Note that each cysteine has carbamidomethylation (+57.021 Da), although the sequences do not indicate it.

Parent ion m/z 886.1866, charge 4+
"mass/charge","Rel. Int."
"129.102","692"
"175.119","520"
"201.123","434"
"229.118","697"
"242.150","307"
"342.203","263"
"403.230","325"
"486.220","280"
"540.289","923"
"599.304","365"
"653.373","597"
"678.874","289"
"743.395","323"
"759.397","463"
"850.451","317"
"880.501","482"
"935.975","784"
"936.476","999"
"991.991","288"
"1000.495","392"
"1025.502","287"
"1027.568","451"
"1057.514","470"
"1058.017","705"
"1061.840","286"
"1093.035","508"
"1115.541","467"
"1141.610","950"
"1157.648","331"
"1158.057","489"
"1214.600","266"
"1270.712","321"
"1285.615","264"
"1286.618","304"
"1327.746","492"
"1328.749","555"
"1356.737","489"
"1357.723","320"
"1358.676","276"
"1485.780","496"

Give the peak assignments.
* 175.119 = y_1 +R
* 403.230 = y_3 +LD
* 540.289 = y_4 +H
* 653.373 = y_5 +L
* 880.501 = y_7 +NL
* 1027.568 = y_8 +F
* 1141.610 = y_9 +N
* 1356.737 = y_11 +SK
* 678.874 = y_11++
* 1485.780 = y_12 +E
* 743.395 = y_12++
* 935.975 = y_16++
* 1000.495 = y_17++ +E
* 1057.514 = y_18++ +N
* 1093.035 = y_19++ +A
* 229.118 = b_2 +ID
* 342.203 = b_3 +I
* 599.304 = b_5 +QE
* 1115.541 = b_9
* 991.991 = y_17-NH3++
* 201.123 = a_2
* 242.150 = IQ internal
* 486.220 = DIQE internal
* 936.476 = y_16++ 13C
* 1058.017 = y_18++ 13C
* 1357.723 = y_11 13C

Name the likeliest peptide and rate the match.
  IDIQELDKCLEANEGDNVESKNFNLLHLDR - 99%